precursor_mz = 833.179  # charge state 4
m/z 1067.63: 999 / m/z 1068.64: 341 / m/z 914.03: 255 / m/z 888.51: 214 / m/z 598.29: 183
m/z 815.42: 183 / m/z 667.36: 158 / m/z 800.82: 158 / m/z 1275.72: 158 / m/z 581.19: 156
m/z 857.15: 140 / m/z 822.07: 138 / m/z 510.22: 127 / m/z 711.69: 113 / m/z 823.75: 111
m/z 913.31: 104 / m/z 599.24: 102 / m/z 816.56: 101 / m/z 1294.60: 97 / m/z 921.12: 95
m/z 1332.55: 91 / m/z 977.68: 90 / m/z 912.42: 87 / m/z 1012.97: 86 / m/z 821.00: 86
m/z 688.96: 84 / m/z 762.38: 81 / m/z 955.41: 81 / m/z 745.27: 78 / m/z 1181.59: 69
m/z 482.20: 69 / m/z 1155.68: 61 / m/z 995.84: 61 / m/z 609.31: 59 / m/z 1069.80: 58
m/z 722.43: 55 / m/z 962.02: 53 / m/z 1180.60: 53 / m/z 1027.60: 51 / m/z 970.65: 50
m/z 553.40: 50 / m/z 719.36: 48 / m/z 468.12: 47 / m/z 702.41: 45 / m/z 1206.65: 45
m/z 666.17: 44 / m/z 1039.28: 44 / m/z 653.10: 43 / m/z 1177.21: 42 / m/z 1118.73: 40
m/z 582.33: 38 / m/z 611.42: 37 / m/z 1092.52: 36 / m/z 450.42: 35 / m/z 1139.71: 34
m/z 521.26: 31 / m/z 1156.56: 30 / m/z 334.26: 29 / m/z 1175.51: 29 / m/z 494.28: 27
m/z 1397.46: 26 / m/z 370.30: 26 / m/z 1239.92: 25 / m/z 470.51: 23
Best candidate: GAGTVFDAFPDQVAIQLNDTHPALAIPELM[+15.9949]R[+6.0201] (0.90)
PTMs: oxidation on M30 and a heavy SILAC label on R31; Molecular formula: C142[13C]6H231N39O46S; Monoisotopic mass: 3328.6857 Da; Backbone bonds with an ion: 7 of 30; Order taken from the database: G1-A8, F9-Q12, Q16-A25, P27-R31
Peak annotations:
| m/z | ion |
|---|---|
| 667.36 | y5 |
| 334.26 | y5++ |
| 921.12 | y16++ |
| 977.68 | y17++ +I |
| 1012.97 | y18++ +A |
| 719.36 | b8 |
| 1206.65 | b12 |
| 688.96 | b14++ +VA |
| 1275.72 | b25++ |
| 762.38 | y6-H2O |
| 914.03 | b18-H2O++ |
| 857.15 | y15++ or b17-H2O++ |

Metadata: Sample species: Homo sapiens. Recorded for this sample: strain: Flp-In T-REx 293; material: cells; time: 3 h induction. Protein cleavage by trypsin. The instrument in this experiment was LTQ Orbitrap Elite. Fragment masses are of low resolution, good to about 0.5 m/z.